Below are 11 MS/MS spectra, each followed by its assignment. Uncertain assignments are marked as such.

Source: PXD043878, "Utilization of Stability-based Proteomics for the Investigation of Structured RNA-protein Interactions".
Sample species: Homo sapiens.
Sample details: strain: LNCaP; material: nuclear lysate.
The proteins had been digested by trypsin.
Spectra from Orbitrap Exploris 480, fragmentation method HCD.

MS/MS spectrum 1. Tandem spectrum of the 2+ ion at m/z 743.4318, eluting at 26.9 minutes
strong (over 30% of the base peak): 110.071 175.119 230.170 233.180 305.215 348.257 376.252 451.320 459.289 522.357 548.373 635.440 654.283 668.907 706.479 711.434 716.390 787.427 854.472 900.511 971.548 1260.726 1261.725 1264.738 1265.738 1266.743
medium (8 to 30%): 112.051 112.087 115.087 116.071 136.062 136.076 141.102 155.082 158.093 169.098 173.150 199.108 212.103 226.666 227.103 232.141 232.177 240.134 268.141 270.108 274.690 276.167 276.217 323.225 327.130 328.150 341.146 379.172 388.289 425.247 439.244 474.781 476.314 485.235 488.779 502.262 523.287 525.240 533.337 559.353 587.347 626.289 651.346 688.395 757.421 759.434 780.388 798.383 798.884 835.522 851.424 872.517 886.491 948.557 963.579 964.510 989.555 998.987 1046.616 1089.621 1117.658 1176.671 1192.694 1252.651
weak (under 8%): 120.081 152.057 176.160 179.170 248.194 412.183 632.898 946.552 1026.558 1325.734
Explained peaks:
451.320 y1
522.357 y2
635.440 y3
706.479 y4
835.522 y5
963.579 y6
376.252 b1
523.287 b2
651.346 b3
780.388 b4
851.424 b5
964.510 b6
946.552 y6-NH3
1046.616 y7-CH4SO
459.289 b2-CH4SO
587.347 b3-CH4SO
716.390 b4-CH4SO
787.427 b5-CH4SO
900.511 b6-CH4SO
971.548 b7-CH4SO
348.257 a1
711.434 prec-CH4SO²⁺
305.215 whole tag
Peptide call: [TMTpro]-AM[Oxidation]QEALAK[TMTpro] - 99%
Mods: a TMTpro tag on the N-terminus, oxidation on M2 and a TMTpro tag on K8; Elemental formula: C52[13C]14H114N12[15N]4O19S; Intensity explained: 41%; Organism: Homo sapiens

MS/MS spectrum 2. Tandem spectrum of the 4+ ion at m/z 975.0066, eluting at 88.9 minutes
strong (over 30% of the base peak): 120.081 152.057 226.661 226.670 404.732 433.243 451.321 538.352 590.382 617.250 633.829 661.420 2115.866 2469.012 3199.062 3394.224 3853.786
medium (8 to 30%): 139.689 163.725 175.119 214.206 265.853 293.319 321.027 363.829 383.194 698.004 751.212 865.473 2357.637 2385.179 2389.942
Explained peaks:
451.321 y1
538.352 y2
590.382 b3
661.420 b4
865.473 b6
383.194 int. LGPD
433.243 int. FTAI
120.081 imm F
Peptide call: [TMTpro]-TAIAM[Oxidation]GMAQALGPDTPFTAIAGSEIFSLEM[Oxidation]SK[TMTpro] - 60%

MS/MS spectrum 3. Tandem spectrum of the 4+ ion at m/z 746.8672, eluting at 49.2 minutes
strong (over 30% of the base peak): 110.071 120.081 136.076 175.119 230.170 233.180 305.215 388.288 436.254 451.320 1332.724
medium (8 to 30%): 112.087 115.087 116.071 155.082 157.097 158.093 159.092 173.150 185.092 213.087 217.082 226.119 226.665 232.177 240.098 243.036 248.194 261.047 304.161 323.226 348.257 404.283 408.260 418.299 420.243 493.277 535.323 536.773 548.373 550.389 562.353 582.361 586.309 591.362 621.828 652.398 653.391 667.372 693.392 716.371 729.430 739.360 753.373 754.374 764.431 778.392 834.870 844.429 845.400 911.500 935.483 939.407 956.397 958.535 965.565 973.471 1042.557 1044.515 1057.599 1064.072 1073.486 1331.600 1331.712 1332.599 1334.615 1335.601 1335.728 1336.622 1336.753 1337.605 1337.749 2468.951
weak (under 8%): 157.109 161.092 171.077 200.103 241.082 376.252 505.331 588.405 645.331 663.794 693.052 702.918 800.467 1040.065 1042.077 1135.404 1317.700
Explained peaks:
175.119 y1
304.161 y2
645.331 y6
716.371 y7
844.429 y8
973.471 y9
436.254 b1
935.483 b6
536.773 b7²⁺
586.309 b8²⁺
621.828 b9²⁺
778.392 b12²⁺
157.109 y1-H2O
158.093 y1-NH3
408.260 a1
110.071 imm H
112.087 imm R-NH3
305.215 whole tag
Peptide call: [TMTpro]-MAEIGEHVAPSEAANSLEQAQAAAER - 90%
Mods: a TMTpro tag on the N-terminus; Elemental formula: C118[13C]7H203N35[15N]2O45S; Intensity explained: 25%; Organism: Homo sapiens

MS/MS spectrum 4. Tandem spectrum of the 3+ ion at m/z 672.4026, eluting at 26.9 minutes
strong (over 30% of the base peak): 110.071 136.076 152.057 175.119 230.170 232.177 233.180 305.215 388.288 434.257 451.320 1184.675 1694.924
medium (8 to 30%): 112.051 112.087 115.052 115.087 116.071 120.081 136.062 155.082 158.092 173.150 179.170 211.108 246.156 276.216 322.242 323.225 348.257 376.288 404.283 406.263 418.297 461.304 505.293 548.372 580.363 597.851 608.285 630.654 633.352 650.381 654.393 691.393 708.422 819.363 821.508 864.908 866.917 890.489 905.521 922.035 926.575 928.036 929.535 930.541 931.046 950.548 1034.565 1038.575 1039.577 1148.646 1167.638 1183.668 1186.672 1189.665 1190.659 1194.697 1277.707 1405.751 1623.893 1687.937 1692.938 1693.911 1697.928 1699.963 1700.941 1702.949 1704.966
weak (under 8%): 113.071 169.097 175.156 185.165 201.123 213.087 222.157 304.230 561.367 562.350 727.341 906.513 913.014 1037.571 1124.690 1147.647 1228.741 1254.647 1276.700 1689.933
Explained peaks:
451.320 y1
580.363 y2
708.422 y3
821.508 y4
950.548 y5
434.257 b1
505.293 b2
633.352 b3
1194.697 b5
597.851 b5²⁺
654.393 b6²⁺
562.350 y2-H2O
691.393 y3-NH3
406.263 a1
305.215 whole tag
Peptide call: [TMTpro]-EAQK[TMTpro]ELQEK[TMTpro] - 99%
Mods: a TMTpro tag on the N-terminus, a TMTpro tag on K4 and a TMTpro tag on K9; Elemental formula: C70[13C]21H154N16[15N]6O27; Intensity explained: 23%; Organism: Homo sapiens

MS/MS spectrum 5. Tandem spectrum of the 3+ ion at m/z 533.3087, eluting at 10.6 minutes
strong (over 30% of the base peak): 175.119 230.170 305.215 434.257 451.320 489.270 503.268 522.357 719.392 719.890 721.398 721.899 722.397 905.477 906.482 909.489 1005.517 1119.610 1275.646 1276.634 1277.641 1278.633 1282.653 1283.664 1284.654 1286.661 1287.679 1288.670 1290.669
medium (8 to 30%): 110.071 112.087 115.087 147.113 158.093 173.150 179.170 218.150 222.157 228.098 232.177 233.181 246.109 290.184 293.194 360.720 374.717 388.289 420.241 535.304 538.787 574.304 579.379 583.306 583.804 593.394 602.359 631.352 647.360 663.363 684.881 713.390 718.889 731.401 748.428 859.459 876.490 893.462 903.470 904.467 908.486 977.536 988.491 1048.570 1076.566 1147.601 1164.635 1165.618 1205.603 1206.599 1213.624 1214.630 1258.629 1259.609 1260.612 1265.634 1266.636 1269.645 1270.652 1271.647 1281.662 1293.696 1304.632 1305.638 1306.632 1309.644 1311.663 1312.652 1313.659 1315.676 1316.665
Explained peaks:
451.320 y1
522.357 y2
593.394 y3
748.428 b4
374.717 b4²⁺
876.490 b5
503.268 b6²⁺
1076.566 b7
538.787 b7²⁺
1147.601 b8
574.304 b8²⁺
602.359 b3-NH3
731.401 b4-NH3
859.459 b5-NH3
1048.570 a7
1119.610 a8
112.087 imm R-NH3
305.215 whole tag
Peptide call: [TMTpro]-RGTEQEAAK[TMTpro] - 99%
Mods: a TMTpro tag on the N-terminus and a TMTpro tag on K9; Elemental formula: C55[13C]14H118N16[15N]4O22; Intensity explained: 19%; Organism: Homo sapiens

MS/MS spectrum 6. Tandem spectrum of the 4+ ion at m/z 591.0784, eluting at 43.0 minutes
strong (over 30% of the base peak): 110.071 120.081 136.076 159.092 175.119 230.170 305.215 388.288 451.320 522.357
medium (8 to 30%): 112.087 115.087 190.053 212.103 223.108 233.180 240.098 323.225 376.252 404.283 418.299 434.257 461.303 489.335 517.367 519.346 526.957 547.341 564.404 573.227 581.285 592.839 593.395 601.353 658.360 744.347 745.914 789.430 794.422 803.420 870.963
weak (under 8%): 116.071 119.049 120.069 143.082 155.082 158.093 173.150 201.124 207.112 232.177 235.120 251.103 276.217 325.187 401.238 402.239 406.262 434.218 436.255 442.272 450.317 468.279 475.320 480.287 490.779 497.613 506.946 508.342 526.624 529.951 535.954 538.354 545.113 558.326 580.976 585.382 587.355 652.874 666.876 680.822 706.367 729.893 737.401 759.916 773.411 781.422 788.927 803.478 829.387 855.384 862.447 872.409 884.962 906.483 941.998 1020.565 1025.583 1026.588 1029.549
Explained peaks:
451.320 y1
522.357 y2
593.395 y3
803.478 b4
402.239 b4²⁺
480.287 b5²⁺
601.353 b7²⁺
401.238 b7³⁺
666.876 b8²⁺
759.916 b9²⁺
506.946 b9³⁺
803.420 b10²⁺
535.954 b10³⁺
884.962 b11²⁺
941.998 y13-H2O²⁺
592.839 b7-NH3²⁺
658.360 b8-NH3²⁺
794.422 b10-H2O²⁺
112.087 imm R-NH3
136.076 imm Y
159.092 imm W
305.215 whole tag
Peptide call: [TMTpro]-RLNDRIEMWSYAAK[TMTpro] - 98%
Mods: a TMTpro tag on the N-terminus and a TMTpro tag on K14; Elemental formula: C93[13C]14H171N25[15N]4O28S; Intensity explained: 35%; Organism: Homo sapiens

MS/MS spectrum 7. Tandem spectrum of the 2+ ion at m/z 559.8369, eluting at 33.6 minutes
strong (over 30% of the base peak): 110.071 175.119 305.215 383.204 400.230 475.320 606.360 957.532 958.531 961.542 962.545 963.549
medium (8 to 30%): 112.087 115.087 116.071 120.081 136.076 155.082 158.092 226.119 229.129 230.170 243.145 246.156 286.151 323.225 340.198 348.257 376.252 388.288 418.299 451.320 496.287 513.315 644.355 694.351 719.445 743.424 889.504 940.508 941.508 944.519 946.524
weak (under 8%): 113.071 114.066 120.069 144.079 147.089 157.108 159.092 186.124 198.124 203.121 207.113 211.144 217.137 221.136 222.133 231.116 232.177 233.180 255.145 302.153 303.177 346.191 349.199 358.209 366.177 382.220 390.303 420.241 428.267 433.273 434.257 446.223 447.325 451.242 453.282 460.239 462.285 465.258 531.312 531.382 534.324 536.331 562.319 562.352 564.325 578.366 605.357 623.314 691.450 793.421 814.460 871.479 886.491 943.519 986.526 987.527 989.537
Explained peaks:
175.119 y1
246.156 y2
303.177 y3
400.230 y4
513.315 y5
644.355 y6
743.424 y7
376.252 b1
475.320 b2
606.360 b3
719.445 b4
157.108 y1-H2O
158.092 y1-NH3
229.129 y2-NH3
286.151 y3-NH3
382.220 y4-H2O
383.204 y4-NH3
496.287 y5-NH3
348.257 a1
447.325 a2
578.366 a3
691.450 a4
226.119 int. PGA
112.087 imm R-NH3
305.215 whole tag
Peptide call: [TMTpro]-AVMLPGAR - 99%
Mods: a TMTpro tag on the N-terminus; Elemental formula: C43[13C]7H88N12[15N]2O12S; Intensity explained: 41%; Organism: Homo sapiens

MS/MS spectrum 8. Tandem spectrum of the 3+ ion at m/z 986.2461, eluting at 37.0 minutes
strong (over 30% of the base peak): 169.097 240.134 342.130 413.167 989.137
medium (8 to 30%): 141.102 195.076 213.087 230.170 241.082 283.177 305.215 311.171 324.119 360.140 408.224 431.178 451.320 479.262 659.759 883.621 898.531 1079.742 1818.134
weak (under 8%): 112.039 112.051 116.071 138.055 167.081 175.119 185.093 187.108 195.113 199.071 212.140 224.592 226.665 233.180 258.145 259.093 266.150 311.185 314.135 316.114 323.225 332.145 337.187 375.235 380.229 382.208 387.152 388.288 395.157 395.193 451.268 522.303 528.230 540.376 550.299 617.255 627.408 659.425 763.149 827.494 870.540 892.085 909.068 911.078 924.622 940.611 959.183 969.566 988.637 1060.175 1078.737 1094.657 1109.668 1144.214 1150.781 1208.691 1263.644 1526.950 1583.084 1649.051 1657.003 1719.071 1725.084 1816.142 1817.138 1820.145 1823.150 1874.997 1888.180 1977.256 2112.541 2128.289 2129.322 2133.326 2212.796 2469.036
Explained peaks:
451.320 y1
883.621 y2
1079.742 y4
540.376 y4²⁺
1150.781 y5
1583.084 y6
892.085 y8²⁺
940.611 y9²⁺
1977.256 y10
989.137 y10²⁺
1060.175 y12²⁺
1144.214 y14²⁺
259.093 b2
360.140 b3
431.178 b4
528.230 b5
241.082 b2-H2O
342.130 b3-H2O
413.167 b4-H2O
332.145 a3
141.102 int. AP-CO
169.097 int. AP
195.113 int. PP
240.134 int. APA
266.150 int. APP
311.171 int. APAA
337.187 int. PAAP
395.193 int. PPAE
408.224 int. PAAPA
479.262 int. PAAPAA
827.494 int. PPAEK[TMTpro]
898.531 int. PPAEK[TMTpro]A
305.215 whole tag
Peptide call: [Acetyl]-SETAPAAPAAAPPAEK[TMTpro]APVK[TMTpro]K[TMTpro] - 99%
Mods: acetylation on the N-terminus, a TMTpro tag on K16, a TMTpro tag on K20 and a TMTpro tag on K21; Elemental formula: C115[13C]21H225N27[15N]6O38; Intensity explained: 66%; Organism: Homo sapiens

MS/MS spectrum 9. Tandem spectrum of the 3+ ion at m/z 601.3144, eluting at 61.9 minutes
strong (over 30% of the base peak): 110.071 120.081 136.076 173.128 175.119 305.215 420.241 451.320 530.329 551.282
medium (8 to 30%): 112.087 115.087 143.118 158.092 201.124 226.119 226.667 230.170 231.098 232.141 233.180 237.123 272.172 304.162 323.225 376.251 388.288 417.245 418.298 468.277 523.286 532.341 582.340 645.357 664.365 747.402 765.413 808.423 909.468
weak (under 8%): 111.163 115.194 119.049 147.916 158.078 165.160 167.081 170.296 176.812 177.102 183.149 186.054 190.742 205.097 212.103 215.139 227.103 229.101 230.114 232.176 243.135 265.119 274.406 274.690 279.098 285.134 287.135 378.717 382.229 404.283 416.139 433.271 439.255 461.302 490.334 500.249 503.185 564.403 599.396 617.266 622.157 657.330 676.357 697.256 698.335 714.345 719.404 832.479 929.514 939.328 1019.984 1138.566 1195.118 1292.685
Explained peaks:
175.119 y1
304.162 y2
417.245 y3
530.329 y4
645.357 y5
808.423 y6
909.468 y7
1138.566 y9
420.241 b1
551.282 b2
664.365 b3
765.413 b4
158.092 y1-NH3
287.135 y2-NH3
747.402 b4-H2O
523.286 a2
112.087 imm R-NH3
136.076 imm Y
305.215 whole tag
Peptide call: [TMTpro]-DMLTQTYDLIER - 99%
Mods: a TMTpro tag on the N-terminus; Elemental formula: C72[13C]7H129N17[15N]2O26S; Intensity explained: 40%; Organism: Homo sapiens

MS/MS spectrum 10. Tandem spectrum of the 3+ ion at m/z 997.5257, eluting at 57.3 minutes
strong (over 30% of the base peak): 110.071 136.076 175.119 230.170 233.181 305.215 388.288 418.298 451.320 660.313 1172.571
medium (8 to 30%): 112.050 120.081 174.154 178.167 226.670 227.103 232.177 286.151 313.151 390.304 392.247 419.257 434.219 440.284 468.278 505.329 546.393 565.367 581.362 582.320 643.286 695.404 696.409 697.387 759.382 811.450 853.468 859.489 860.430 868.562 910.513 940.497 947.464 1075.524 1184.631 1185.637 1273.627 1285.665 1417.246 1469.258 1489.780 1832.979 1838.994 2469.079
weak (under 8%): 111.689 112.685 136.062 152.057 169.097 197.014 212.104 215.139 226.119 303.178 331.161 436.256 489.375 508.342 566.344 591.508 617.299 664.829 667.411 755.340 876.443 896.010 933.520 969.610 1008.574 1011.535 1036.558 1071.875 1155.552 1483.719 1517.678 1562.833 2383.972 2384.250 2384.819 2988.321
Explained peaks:
175.119 y1
303.178 y2
434.219 y3
660.313 y5
759.382 y6
860.430 y7
947.464 y8
1075.524 y9
1172.571 y10
1285.665 y11
859.489 y12²⁺
1832.979 y13
418.298 b1
581.362 b2
811.450 b4
940.497 b5
1011.535 b6
1273.627 b8
853.468 b9²⁺
286.151 y2-NH3
643.286 y5-NH3
1155.552 y10-NH3
390.304 a1
313.151 int. PQS
695.404 int. FDK[TMTpro]
120.081 imm F
136.076 imm Y
305.215 whole tag
Peptide call: [TMTpro]-LYTEEAFDK[TMTpro]LPQSTVPEMQR - 99%
Mods: a TMTpro tag on the N-terminus and a TMTpro tag on K9; Elemental formula: C121[13C]14H214N28[15N]4O41S; Intensity explained: 47%; Organism: Homo sapiens

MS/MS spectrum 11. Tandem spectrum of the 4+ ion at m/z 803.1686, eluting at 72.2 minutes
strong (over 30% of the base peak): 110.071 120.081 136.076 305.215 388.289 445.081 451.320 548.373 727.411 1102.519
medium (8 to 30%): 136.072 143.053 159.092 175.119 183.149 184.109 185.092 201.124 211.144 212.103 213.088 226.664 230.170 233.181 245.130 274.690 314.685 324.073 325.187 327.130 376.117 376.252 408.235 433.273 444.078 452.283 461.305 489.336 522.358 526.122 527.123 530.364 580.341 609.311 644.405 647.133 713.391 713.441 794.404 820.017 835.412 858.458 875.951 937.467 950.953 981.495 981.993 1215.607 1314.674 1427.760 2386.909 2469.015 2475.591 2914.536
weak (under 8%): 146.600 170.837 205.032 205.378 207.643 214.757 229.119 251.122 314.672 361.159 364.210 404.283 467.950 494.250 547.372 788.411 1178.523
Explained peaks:
451.320 y1
548.373 y2
274.690 y2²⁺
433.273 b1
580.341 b2
727.411 b3
858.458 b4
1102.519 b6
1215.607 b7
1314.674 b8
1427.760 b9
981.495 b14²⁺
530.364 y2-H2O
644.405 y3-H2O
327.130 int. NPD
376.117 int. MED
110.071 imm H
120.081 imm F
305.215 whole tag
981.993 b14²⁺ isotope
Peptide call: [TMTpro]-QFFMEDIVLANHPDIFNPDNPK[TMTpro] - 99%
Mods: a TMTpro tag on the N-terminus and a TMTpro tag on K22; Elemental formula: C135[13C]14H223N31[15N]4O41S; Intensity explained: 44%; Organism: Homo sapiens